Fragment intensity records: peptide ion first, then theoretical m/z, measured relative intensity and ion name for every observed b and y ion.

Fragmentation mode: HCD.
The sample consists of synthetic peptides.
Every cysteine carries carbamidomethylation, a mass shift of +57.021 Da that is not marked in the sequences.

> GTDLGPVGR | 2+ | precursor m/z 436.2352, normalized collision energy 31
159.0764 13 b2
175.1190 8 y1
214.6344 5 y4^2
232.1404 6 y2
243.1452 4 y5^2
274.1034 19 b3
331.2088 2 y3
428.2616 38 y4
444.2089 3 b5
485.2831 100 y5
598.3671 26 y6
713.3940 32 y7

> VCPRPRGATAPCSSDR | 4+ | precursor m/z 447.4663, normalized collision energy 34
175.1190 18 y1
260.1064 4 b2
290.1459 3 y2
361.1503 12 y6^2
377.1779 15 y3
383.7107 1 b6^2
441.8851 1 b12^3
447.7400 3 b8^2
464.2100 56 y4
498.2638 35 b9^2
509.9197 1 y14^3
533.7823 100 b10^2
582.3088 2 b11^2
624.2406 23 y5
662.3241 3 b12^2
721.2933 4 y6

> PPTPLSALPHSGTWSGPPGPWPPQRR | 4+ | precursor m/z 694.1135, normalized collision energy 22
175.1190 9 y1
296.1605 16 b3
506.2847 66 b10^2
549.8007 38 b11^2
578.3115 9 b12^2
594.3253 13 y10^2
622.8360 17 y11^2
628.8353 18 b13^2
664.3665 14 b7
666.3345 100 y18^3
666.3520 100 y12^2
721.8750 8 b14^2
759.3917 16 y13^2
765.3910 9 b15^2
777.4505 35 b8
809.9155 10 y14^2
826.7645 28 y23^3
838.4262 31 y15^2
860.4470 16 y24^3
881.9423 54 y16^2
892.7980 10 y25^3
998.9981 12 y18^2

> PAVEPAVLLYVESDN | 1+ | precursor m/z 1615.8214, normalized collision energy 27
169.0972 7 b2
268.1656 23 b3
397.2082 60 b4
464.1623 3 y4
494.2609 3 b5
563.2308 4 y5
565.2980 29 b6
664.3665 70 b7
726.2941 6 y6
777.4505 92 b8
839.3781 5 y7
890.5346 100 b9
952.4622 8 y8
1051.5306 5 y9
1053.5979 82 b10
1152.6664 48 b11
1219.6205 30 y11
1281.7089 30 b12
1348.6631 4 y12
1368.7410 11 b13
1483.7679 17 b14

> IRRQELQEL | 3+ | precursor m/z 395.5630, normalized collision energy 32
132.1019 33 y1
213.6504 3 b3^2
270.1924 2 b2
277.6797 5 b4^2
342.2010 100 b5^2
398.7430 53 b6^2
426.2935 2 b3
462.7723 80 b7^2
527.2936 29 b8^2
796.4788 2 b6
924.5374 2 b7

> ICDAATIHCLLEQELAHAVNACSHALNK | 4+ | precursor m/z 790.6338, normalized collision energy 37
147.1128 51 y1
261.1557 95 y2
274.1220 100 b2
374.2398 48 y3
389.1489 48 b3
445.2769 55 y4
507.7429 12 y9^2
521.7259 11 b9^2
557.2771 9 y10^2
578.2679 9 b10^2
582.3358 28 y5
588.2933 9 y16^3
661.3251 61 y12^2
669.3679 33 y6
696.8437 16 y13^2
753.3857 15 y14^2
805.7267 22 y21^3
829.3985 28 y7
882.4138 44 b8
900.4356 38 y8
924.4620 27 y25^3
946.4576 11 y17^2
962.8044 15 y26^3
1002.9996 20 y18^2
1014.4785 76 y9
1042.4445 20 b9
1059.5416 24 y19^2
1113.5470 81 y10
1139.5570 37 y20^2
1155.5286 31 b10
1184.5841 85 y11
1208.0864 37 y21^2
1264.6284 15 y22^2
1321.6429 46 y12
1392.6801 22 y13
1505.7642 13 y14

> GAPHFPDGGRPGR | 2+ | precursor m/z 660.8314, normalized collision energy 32
175.1190 34 y1
226.1186 14 b3
329.1932 27 y3
363.1775 35 b4
510.2459 71 b5
596.8021 100 y11^2
599.3372 82 y6
722.3256 24 b7
811.4169 83 y8
958.4854 18 y9

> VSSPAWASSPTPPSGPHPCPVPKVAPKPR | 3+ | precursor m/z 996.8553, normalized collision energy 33
175.1190 3 y1
187.1077 2 b2
272.1717 5 y2
446.7900 2 y8^2
497.3195 5 y4
568.3566 6 y5
628.3090 3 b6
673.3923 7 y12^2
699.3461 5 b7
790.4481 5 y14^2
818.9589 8 y15^2
862.4749 2 y16^2
892.5727 12 y8
911.0012 6 y17^2
959.5276 100 y18^2
1010.0515 6 y19^2
1058.5779 60 y20^2
1088.6938 7 y10
1102.0939 25 y21^2
1145.6099 52 y22^2
1181.1284 43 y23^2
1274.1681 16 y24^2
1309.6866 4 y25^2
1345.7773 19 y12

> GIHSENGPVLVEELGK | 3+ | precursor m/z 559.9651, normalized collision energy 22
147.1128 3 y1
159.1128 1 y3^2
171.1128 5 b2
204.1343 9 y2
308.1717 2 b3
317.2183 3 y3
337.6896 18 y6^2
348.1590 2 b7^2
394.2316 32 y7^2
396.6854 44 b8^2
446.2196 37 b9^2
492.2922 27 y9^2
502.7616 46 b10^2
520.8030 5 y10^2
524.2463 2 b5
552.2958 14 b11^2
575.3035 60 y5
577.8244 2 y11^2
616.8171 4 b12^2
638.2892 6 b6
674.3719 100 y6
681.3384 9 b13^2
695.3107 32 b7
737.8804 3 b14^2
754.3912 2 y14^2
787.4560 67 y7
886.5244 15 y8
891.4319 40 b9
1004.5160 10 b10

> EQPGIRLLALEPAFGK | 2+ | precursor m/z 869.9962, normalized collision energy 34
147.1128 21 y1
204.1343 60 y2
258.1085 14 b2
351.2027 65 y3
422.2398 11 y4
489.7902 4 b9^2
519.2925 80 y5
525.2667 1 b5
610.8535 4 b11^2
648.3351 6 y6
659.3799 1 b12^2
681.3679 5 b6
694.8984 1 b13^2
741.4456 19 y14^2
761.4192 4 y7
794.4519 2 b7
805.4749 5 y15^2
832.4564 5 y8
907.5359 6 b8
978.5731 15 b9
1091.6571 28 b10
1214.7256 2 y11
1220.6997 100 b11
1317.7526 3 b12
1384.8311 2 y13
1388.7897 26 b13
1481.8839 21 y14
1535.8580 13 b14
1592.8795 6 b15

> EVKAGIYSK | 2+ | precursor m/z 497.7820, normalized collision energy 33
147.1128 46 y1
229.1183 7 b2
234.1448 73 y2
284.1605 1 y5^2
357.2133 2 b3
383.7265 50 y7^2
397.2082 50 y3
428.2504 7 b4
433.2607 12 y8^2
485.2718 3 b5
510.2922 7 y4
567.3137 53 y5
598.3559 4 b6
638.3508 100 y6
761.4192 2 b7
766.4457 56 y7
848.4512 3 b8
865.5142 2 y8

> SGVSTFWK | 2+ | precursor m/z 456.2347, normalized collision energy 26
145.0608 12 b2
147.1128 5 y1
244.1292 14 b3
331.1612 2 b4
333.1921 10 y2
334.6738 1 y5^2
384.2080 6 y6^2
412.7187 1 y7^2
432.2089 1 b5
480.2605 6 y3
579.2773 1 b6
581.3082 15 y4
668.3402 100 y5
765.3566 1 b7
767.4086 21 y6
824.4301 15 y7

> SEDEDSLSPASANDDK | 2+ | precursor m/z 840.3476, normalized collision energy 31
147.1128 8 y1
217.0819 20 b2
262.1397 8 y2
332.1089 23 b3
377.1667 4 y3
461.1514 4 b4
491.2096 19 y4
562.2467 16 y5
576.1784 5 b5
649.2787 25 y6
720.3159 12 y7
776.2945 5 b7
817.3687 100 y8
904.4007 75 y9
1017.4847 17 y10
1104.5167 21 y11
1219.5437 17 y12
1463.6133 8 y14

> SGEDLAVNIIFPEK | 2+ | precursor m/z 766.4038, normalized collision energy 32
145.0608 14 b2
147.1128 20 y1
274.1034 18 b3
276.1554 6 y2
373.2082 100 y3
389.1303 43 b4
502.2144 11 b5
520.2766 68 y4
573.2515 17 b6
633.3607 20 y5
672.3199 6 b7
746.4447 9 y6
786.3629 3 b8
860.4876 33 y7
899.4469 6 b9
959.5560 36 y8
1030.5931 43 y9
1143.6772 11 y10
1258.7042 11 y11